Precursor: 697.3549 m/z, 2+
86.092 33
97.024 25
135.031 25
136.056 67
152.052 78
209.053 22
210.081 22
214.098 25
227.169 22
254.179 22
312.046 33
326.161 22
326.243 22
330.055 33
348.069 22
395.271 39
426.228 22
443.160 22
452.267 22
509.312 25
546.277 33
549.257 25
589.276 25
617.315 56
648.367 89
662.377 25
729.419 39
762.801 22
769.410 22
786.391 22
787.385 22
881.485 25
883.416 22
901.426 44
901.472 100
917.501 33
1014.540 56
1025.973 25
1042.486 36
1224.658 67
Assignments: 395.27 b4-H3PO4, 509.31 b6-H3PO4, 546.28 y4, 589.28 b6-H2O, 617.32 y5, 648.37 p-H3PO4++, 901.47 y9, 1014.54 y10
Matches:
- VS[+79.9663]ILGGGLAGWQR	90%
Mods: phosphorylation on S2
Monoisotopic mass: 1392.6915 Da
Precursor mass error: +2.7 ppm
Intensity explained: 30%
Precursor neutral mass: 1392.695 Da
Order not shown by the fragments: V1-I3, G5-L8, G10-R13

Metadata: Sample source (organism): Escherichia coli. Conditions of this sample: extract: phosphopeptide enrichment. The protease here was trypsin. MS instrument: TripleTOF 5600.